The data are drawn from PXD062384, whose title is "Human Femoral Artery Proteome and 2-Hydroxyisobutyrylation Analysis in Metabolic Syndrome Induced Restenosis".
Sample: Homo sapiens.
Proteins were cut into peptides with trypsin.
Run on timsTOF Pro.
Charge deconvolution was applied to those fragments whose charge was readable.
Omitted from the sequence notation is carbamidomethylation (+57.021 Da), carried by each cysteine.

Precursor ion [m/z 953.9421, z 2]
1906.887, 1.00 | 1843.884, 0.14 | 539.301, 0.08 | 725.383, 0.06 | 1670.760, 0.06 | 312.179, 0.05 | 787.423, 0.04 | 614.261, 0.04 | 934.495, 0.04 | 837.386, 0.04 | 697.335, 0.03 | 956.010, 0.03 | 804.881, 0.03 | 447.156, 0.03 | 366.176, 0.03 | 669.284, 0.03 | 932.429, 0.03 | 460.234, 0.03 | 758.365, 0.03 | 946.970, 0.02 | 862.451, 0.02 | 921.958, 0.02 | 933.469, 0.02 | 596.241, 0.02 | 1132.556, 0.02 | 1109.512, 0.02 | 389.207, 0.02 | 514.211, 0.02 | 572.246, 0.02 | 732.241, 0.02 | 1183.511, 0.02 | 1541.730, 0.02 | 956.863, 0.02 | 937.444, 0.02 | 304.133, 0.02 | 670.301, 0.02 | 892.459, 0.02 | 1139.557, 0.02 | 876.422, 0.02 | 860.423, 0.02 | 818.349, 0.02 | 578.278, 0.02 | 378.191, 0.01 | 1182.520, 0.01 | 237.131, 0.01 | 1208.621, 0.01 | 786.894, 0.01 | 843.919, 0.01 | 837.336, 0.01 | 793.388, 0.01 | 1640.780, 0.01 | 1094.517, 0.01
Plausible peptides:
#1 HVEM[+15.9949]TSLCAHWQVHR (very high)
Modifications: oxidation on M4
Calculated monoisotopic mass: 1905.8727 Da
Share of listed intensity explained: 61%
Protein's organism: Homo sapiens
Stretches of unproven order: H1-V2, M4-T5, S6-C8, Q12-V13, H14-R15
Annotation: 237.13 -> b2, 312.18 -> y2, 366.18 -> b3, 514.21 -> b9-H2O++, 539.30 -> y4, 596.24 -> b5-H2O, 614.26 -> b5, 725.38 -> y5, 862.45 -> y6, 876.42 -> y14-H2O++, 933.47 -> y7, 1182.52 -> b10, 1541.73 -> y12, 1670.76 -> y13, 1906.89 -> p